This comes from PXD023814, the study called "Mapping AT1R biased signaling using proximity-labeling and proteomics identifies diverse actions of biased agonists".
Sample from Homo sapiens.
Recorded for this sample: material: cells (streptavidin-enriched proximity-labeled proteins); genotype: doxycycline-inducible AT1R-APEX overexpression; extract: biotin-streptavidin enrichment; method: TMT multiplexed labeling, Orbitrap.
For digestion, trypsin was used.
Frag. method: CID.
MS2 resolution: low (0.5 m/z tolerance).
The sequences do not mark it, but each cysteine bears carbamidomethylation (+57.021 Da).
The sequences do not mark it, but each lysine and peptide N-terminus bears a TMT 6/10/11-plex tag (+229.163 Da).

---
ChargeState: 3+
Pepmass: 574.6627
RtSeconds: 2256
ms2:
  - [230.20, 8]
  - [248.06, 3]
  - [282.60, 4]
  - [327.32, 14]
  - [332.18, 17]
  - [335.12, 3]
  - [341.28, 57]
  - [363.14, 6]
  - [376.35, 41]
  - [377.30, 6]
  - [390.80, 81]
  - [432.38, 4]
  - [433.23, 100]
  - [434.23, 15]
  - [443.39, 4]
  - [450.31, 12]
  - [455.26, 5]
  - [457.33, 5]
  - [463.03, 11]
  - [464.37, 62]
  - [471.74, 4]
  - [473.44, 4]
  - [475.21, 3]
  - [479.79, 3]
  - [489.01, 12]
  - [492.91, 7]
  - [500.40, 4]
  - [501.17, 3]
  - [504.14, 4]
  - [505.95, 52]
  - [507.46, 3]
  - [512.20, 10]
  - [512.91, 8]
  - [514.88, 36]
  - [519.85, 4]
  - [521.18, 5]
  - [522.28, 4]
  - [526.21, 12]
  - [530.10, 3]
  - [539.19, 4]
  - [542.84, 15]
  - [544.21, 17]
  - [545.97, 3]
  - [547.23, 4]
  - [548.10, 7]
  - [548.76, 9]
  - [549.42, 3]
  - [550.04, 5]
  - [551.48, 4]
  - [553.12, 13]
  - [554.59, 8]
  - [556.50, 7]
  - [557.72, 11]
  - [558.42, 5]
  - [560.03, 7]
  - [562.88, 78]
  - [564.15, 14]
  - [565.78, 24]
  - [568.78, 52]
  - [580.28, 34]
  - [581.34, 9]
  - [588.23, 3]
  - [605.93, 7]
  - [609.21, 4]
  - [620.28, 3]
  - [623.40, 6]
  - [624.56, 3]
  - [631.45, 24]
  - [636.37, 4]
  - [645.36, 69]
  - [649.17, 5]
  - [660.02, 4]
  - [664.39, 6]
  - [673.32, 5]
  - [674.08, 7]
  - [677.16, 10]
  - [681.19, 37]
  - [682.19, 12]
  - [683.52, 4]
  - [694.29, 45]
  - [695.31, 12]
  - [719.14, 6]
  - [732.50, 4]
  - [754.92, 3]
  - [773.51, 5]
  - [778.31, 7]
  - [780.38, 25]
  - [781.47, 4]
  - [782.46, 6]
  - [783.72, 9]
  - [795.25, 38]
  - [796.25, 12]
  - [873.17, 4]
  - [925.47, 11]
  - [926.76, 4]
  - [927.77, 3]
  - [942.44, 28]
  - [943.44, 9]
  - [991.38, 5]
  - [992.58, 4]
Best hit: QVSHVFTNFGK, 99%
PTMs: only the fixed ones | Share of listed intensity explained: 68% | Cleavages seen: 8 of 10 | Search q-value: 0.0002 | From protein: F-box only protein 17 (FBXO17, Q96EF6) | Residues: 231-241 | Organism: Homo sapiens | Measured neutral mass: 1720.966 Da | Residues whose order the peaks leave open: Q1-S3
Matched peaks: [(341.28, "b4++"), (376.35, "y1"), (377.30, "y1 isotope"), (390.80, "b5++"), (433.23, "y2"), (434.23, "y2 isotope"), (464.37, "b6++"), (471.74, "y6++"), (505.95, "b7-H2O++"), (512.20, "y7-H2O++"), (514.88, "b7++"), (521.18, "y7++"), (526.21, "b3-H2O"), (544.21, "b3"), (562.88, "b8-H2O++"), (568.78, "parent-H2O+++"), (580.28, "y3"), (581.34, "y3 isotope"), (645.36, "b9++"), (681.19, "b4"), (682.19, "b4 isotope"), (694.29, "y4"), (695.31, "y4 isotope"), (780.38, "b5"), (781.47, "b5 isotope"), (795.25, "y5"), (796.25, "y5 isotope"), (925.47, "y6-NH3"), (942.44, "y6"), (943.44, "y6 isotope")]